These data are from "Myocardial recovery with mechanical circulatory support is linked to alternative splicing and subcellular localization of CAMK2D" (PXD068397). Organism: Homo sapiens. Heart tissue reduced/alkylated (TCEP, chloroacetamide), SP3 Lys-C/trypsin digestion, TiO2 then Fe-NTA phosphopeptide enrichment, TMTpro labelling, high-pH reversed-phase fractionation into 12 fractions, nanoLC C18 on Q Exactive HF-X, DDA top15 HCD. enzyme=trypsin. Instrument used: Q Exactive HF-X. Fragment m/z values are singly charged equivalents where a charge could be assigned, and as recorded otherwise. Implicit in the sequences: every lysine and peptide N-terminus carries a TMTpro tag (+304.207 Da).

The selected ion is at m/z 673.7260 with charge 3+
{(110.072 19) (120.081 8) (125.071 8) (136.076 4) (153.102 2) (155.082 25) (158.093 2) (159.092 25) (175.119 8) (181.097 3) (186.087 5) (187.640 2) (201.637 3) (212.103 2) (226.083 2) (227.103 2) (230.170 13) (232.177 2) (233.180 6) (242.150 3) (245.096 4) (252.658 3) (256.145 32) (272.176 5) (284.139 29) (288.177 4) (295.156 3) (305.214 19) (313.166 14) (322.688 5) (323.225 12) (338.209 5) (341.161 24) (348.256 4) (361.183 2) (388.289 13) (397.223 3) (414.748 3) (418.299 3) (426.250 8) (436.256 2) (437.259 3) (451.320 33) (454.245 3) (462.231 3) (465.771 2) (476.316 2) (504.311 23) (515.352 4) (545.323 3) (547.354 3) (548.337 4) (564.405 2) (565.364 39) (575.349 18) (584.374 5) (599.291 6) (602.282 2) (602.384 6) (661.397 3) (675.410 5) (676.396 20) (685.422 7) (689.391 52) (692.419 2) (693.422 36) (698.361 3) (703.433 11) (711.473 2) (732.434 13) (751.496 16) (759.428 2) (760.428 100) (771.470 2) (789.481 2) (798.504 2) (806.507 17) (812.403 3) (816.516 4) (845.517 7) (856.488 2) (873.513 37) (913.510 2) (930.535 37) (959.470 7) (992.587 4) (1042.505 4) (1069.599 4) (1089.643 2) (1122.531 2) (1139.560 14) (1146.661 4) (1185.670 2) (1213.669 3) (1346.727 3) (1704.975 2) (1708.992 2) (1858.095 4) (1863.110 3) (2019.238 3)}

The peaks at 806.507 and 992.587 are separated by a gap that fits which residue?
The match is tryptophan (W): gap 186.080, residue mass 186.079.

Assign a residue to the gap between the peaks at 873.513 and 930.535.
The two peaks differ by 57.022; this matches glycine (G), residue mass 57.021.

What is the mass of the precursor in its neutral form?
2018.156 Da = 3 × (m/z − 1.00728).

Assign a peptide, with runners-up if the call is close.
AQANAIGPWIQNK
Match confidence: 99%
Alternatives: none found

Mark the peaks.
mz,ion
155.08,internal-GP
158.09,internal-AN-CO
159.09,imm W
186.09,internal-AN
242.15,internal-IQ
256.15,internal-PW-CO
284.14,internal-PW
305.21,whole tag
341.16,internal-GPW
348.26,a1
397.22,internal-PWI
451.32,y1
454.25,internal-IGPW
476.32,a2
504.31,b2
545.32,y6^2+
547.35,a3
548.34,y2-NH3
565.36,y2
575.35,b3
661.40,a4
675.41,y3-H2O
676.40,y3-NH3
689.39,b4
693.42,y3
732.43,a5
760.43,b5
789.48,y4-NH3
806.51,y4
845.52,a6
856.49,b6-NH3
873.51,b6
913.51,b7-NH3
930.54,b7
992.59,y5
1089.64,y6
1146.66,y7
1185.67,a9
1213.67,b9

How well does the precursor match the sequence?
By calculation the m/z is 673.7259, which means an error of +0.2 ppm.

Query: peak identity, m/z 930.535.
That's b7 at m/z 930.535, in other words the first 7 residues (AQANAIG), charge 1+.

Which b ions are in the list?
b2, b3, b4, b5, b6, b7 and b9.

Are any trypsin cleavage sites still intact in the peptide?
None were missed.